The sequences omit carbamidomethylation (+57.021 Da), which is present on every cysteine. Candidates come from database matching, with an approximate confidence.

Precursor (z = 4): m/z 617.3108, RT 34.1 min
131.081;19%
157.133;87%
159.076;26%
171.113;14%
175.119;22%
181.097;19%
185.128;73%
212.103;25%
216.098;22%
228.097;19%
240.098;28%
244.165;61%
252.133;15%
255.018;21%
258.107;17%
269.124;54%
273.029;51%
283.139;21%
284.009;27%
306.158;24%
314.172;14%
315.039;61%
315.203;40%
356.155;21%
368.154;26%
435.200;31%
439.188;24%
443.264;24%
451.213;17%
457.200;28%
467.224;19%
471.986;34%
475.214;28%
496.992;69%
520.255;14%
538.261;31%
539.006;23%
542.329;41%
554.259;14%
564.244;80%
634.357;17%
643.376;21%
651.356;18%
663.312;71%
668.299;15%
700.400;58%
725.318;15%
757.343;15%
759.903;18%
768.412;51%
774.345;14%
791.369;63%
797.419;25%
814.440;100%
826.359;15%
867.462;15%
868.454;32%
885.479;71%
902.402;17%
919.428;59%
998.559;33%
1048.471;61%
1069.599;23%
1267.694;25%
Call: GTSQTPNASSPGNPTALANGTVQAPK
Estimated probability: 99%
Monoisotopic mass: 2465.2146 Da
Error: -0.2 ppm
Cleavages seen: 15 of 25
From protein: Lysophospholipid acyltransferase LPCAT4 (LPCAT4, Q643R3)
Taxon: Homo sapiens
Neutral mass: 2465.214 Da
Identified fragments:
a2	131.081
int. AL-CO	157.133
b2	159.076
int. AL	185.128
int. PN	212.103
int. SQ	216.098
b3-H2O	228.097
y2	244.165
int. PGN	269.124
int. PNA	283.139
y3	315.203
b4-H2O	356.155
y4	443.264
b5-H2O	457.200
int. PGNPT	467.224
b5	475.214
int. PGNPTA	538.261
y5	542.329
b6-H2O	554.259
y13++	634.357
y6	643.376
b7-H2O	668.299
y7	700.400
b8	757.343
y16-NH3++	759.903
y16++	768.412
y8-NH3	797.419
y8	814.440
y9-H2O	867.462
y9-NH3	868.454
y9	885.479
y10	998.559
y11	1069.599
y13	1267.694

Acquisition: The sample was taken from Homo sapiens. Proteolytic enzyme: trypsin. Method used for fragmentation: HCD.